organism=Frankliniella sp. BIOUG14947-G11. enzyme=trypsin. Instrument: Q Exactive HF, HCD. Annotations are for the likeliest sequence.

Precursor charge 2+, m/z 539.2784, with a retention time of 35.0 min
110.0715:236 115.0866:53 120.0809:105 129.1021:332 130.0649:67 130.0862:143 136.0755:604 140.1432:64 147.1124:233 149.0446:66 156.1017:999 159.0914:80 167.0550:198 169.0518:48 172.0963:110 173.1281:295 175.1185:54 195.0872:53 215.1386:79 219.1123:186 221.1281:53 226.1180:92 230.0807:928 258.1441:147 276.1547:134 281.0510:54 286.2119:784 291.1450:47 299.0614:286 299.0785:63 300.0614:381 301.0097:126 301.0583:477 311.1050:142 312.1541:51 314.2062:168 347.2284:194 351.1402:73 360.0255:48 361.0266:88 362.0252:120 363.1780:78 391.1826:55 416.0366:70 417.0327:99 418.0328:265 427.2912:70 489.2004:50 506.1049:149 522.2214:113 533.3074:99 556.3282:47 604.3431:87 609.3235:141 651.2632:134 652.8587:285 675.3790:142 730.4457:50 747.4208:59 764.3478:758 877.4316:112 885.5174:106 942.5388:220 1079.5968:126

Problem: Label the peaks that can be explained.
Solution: 147.1124 = y(1), 276.1547 = y(2), 391.1826 = y(3), 522.2214 = y(4), 651.2632 = y(5), 764.3478 = y(6), 877.4316 = y(7), 314.2062 = b(2), 427.2912 = b(3), 556.3282 = b(4), 129.1021 = y(1)-H2O, 130.0862 = y(1)-NH3, 258.1441 = y(2)-H2O, 173.1281 = a(1), 286.2119 = a(2), 489.2004 = int(LEMD)

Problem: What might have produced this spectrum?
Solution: K[+72.0211]ILEMDEK - 0.90

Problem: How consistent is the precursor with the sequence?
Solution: Calculation gives m/z 539.2785, hence an error of -0.1 ppm.

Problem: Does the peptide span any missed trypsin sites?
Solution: Count: 0.

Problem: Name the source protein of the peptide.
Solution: COP9 signalosome complex subunit 3 (LOC113203216, A0A6J1RXR8, Frankliniella occidentalis), residues 407 to 414 (not unique: other genes encoding it, 1).